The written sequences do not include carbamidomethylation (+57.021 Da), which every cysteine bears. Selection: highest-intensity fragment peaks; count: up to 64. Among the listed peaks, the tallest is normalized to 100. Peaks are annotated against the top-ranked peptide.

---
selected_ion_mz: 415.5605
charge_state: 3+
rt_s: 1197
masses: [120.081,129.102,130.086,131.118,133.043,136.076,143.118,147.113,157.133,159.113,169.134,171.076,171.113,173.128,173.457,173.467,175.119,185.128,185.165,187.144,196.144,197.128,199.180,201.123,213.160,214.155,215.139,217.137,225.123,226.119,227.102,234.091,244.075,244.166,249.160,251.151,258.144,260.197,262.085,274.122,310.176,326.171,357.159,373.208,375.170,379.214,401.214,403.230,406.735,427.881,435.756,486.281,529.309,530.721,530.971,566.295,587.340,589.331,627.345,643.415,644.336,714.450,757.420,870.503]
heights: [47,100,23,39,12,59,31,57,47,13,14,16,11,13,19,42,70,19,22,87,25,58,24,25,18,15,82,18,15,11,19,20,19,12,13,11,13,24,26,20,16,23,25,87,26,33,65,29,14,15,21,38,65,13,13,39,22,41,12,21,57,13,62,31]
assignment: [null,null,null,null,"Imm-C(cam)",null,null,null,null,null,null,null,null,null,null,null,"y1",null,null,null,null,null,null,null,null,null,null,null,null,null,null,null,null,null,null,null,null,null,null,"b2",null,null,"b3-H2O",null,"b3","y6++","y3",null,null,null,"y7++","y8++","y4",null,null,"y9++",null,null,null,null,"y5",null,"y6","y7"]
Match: LCTLLDKPER - probable, 95%
Modifications: only the fixed ones
Formula: C53H93N15O17S
Calculated mass: 1243.6595 Da
Bonds covered: 8 of 9
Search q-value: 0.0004

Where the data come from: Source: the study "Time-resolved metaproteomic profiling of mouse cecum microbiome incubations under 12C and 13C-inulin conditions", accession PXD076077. The digesting enzyme was trypsin. Which instrument and fragmentation? Orbitrap Fusion and HCD.